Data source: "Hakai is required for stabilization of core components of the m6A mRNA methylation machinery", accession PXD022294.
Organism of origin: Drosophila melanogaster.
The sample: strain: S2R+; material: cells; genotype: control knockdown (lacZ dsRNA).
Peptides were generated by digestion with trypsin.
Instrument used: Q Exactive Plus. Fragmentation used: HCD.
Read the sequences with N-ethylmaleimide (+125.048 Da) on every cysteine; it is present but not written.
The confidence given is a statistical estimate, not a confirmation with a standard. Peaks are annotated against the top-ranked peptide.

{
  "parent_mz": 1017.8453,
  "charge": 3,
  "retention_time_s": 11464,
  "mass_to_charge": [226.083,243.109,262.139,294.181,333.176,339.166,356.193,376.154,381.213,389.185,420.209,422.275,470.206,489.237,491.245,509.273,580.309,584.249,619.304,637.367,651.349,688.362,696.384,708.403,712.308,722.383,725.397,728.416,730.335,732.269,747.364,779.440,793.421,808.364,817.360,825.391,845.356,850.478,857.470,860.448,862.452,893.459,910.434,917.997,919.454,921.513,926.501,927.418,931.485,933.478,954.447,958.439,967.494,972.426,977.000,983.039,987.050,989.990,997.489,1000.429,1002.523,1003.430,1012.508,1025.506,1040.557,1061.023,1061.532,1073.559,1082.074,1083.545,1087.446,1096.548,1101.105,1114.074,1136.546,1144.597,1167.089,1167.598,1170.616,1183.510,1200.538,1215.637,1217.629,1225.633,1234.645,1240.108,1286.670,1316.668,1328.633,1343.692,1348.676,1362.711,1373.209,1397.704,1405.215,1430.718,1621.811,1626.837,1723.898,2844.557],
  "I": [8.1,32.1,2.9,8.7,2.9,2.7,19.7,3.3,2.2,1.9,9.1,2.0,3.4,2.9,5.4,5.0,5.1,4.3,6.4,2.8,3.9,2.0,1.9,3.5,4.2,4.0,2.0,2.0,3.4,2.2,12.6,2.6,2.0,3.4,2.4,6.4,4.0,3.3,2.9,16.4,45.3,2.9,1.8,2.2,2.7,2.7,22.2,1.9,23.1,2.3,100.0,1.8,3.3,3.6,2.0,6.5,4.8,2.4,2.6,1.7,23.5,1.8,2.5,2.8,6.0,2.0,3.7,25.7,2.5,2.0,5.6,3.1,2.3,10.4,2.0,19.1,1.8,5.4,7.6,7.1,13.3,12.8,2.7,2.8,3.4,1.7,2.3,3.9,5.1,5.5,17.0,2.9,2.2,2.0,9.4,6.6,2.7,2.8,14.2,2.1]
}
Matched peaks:
mz,ion
262.139,y2 +DK
333.176,y3 +A
420.209,y4 +S
491.245,y5 +A
619.304,y6 +Q
747.364,y7 +Q
860.448,y8 +L
931.485,y9 +A
1002.523,y10 +A
1073.559,y11 +A
1144.597,y12 +A
1215.637,y13 +A
1286.670,y14 +A
1343.692,y15 +G
1430.718,y16 +S
1626.837,y18 +PV
1723.898,y19 +P
862.452,y19++
926.501,y20++ +K
983.039,y21++ +I
1040.557,y22++ +D
1114.074,y23++ +M[Oxidation]
1170.616,y24++ +L
1234.645,y25++ +Q
1348.676,y26++ +C
1405.215,y27++ +L
243.109,b2 +NQ
356.193,b3 +L
584.249,b4 +C
712.308,b5 +Q
825.391,b6 +L
972.426,b7 +M[Oxidation]
1087.446,b8 +D
1200.538,b9 +I
1328.633,b10 +K
1621.811,b13 +PPV
989.990,b18++
1025.506,b19++ +A
1061.023,b20++ +A
1096.548,b21++ +A
1316.668,b25++
730.335,y7-NH3
1082.074,y23-CH4SO++
1225.633,y25-H2O++
1373.209,y27-CH4SO++
226.083,b2-NH3
339.166,b3-NH3
808.364,b6-NH3
1136.546,b9-CH4SO
1183.510,b9-NH3
910.434,b16-NH3++
294.181,int(PPV)
376.154,int(LM[Oxidation]D)
381.213,int(PPVS)
389.185,int(QLM[Oxidation])
422.275,int(KPPV)
470.206,int(QLC)
489.237,int(LM[Oxidation]DI)
509.273,int(PPVSGA)
1061.532,b20++ iso1
Candidates, best first: {"NQLCQLM[Oxidation]DIKPPVSGAAAAAALQQASADK": "high"}
Calculated mass: 3050.5165 Da
Precursor mass error: -0.8 ppm
Intensity explained: 71%
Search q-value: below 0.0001
Neutral mass: 3050.514 Da
Residues whose order the peaks leave open: N1-Q2, P12-V13, D28-K29